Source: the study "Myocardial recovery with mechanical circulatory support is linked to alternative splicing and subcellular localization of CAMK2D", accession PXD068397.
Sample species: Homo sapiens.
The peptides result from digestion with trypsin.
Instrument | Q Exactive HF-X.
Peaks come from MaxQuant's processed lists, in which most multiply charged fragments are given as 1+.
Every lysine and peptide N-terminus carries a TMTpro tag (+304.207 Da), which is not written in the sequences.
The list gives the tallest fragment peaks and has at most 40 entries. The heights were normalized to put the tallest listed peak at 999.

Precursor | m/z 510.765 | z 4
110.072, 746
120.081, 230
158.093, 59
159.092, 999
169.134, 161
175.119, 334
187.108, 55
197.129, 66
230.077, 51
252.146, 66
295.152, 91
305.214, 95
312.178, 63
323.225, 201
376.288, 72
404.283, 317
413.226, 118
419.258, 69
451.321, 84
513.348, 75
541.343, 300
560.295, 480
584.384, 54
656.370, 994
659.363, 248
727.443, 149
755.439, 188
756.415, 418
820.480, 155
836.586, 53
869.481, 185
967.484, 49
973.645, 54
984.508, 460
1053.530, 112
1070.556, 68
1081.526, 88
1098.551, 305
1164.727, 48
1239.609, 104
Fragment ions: {"y1+ +R": 175.12, "y2+ +H": 312.18, "y3+ +T": 413.23, "y4+ +F": 560.30, "y5+ +V": 659.36, "y6+ +P": 756.42, "b1+ +V": 404.28, "b2+ +H": 541.34, "b3+ +D": 656.37, "b4+ +V": 755.44, "b5+ +N": 869.48, "b6+ +D": 984.51, "b7+ +N": 1098.55, "y1-NH3+": 158.09, "y2-NH3+": 295.15, "b6-NH3+": 967.48, "b7-NH3+": 1081.53, "a1+": 376.29, "a2+": 513.35, "a4+": 727.44, "a7+": 1070.56, "int PV-CO": 169.13, "int PV": 197.13, "int ND": 230.08, "immonium H": 110.07, "immonium F": 120.08, "immonium W": 159.09, "intact tag": 305.21}
Possible peptides:
1. VHDVNDNWPVFTHR (firm)
Theoretical neutral mass: 2039.0298 Da | Intensity explained: 88% | From protein: Cadherin-5 (CDH5, P33151) | Position in protein: 141-154 | Organism: Homo sapiens